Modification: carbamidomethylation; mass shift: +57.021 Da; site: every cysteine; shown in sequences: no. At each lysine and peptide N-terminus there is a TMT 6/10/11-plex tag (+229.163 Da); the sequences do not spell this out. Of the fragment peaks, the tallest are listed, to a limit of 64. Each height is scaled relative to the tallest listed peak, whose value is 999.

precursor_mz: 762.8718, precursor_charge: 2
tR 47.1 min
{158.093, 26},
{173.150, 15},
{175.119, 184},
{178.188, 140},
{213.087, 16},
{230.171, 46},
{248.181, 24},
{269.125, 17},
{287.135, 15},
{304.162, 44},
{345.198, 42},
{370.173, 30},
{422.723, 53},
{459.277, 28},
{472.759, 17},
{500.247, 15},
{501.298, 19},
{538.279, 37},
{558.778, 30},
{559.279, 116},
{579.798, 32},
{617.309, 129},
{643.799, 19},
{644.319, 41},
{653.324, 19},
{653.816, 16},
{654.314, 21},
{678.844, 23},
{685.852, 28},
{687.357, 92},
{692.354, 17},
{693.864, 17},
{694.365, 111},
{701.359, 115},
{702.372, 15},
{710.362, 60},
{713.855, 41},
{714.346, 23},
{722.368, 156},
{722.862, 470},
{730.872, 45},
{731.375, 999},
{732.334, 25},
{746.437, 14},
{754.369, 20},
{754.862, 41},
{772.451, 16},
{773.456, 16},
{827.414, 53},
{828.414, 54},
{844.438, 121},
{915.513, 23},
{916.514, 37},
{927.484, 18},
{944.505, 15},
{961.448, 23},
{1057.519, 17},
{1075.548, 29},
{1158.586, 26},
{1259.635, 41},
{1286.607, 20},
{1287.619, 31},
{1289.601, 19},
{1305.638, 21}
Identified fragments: y1 = 175.119, y5-CH4SO = 617.309, b5 = 844.438, b5-NH3 isotope = 828.414, b5++ = 422.723, b5-NH3 = 827.414, intact tag = 230.171, parent-CH4SO++ = 730.872, y2 = 304.162, b1 = 345.198, y1-NH3 = 158.093, y6-CH4SO = 732.334, b2 = 501.298, b7-NH3 = 1057.519, y2-NH3 = 287.135
Peptide: DRVEDVMM[+15.9949]ER [0.75] or DRVEDVM[+15.9949]MER [0.15]
Too few site-determining ions to place the modification firmly.
Organism: Homo sapiens
Neutral mass: 1523.729 Da

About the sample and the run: The sample is from Homo sapiens. Proteins were digested with trypsin. The mass spectrometer used was Q Exactive, with HCD as the fragmentation method.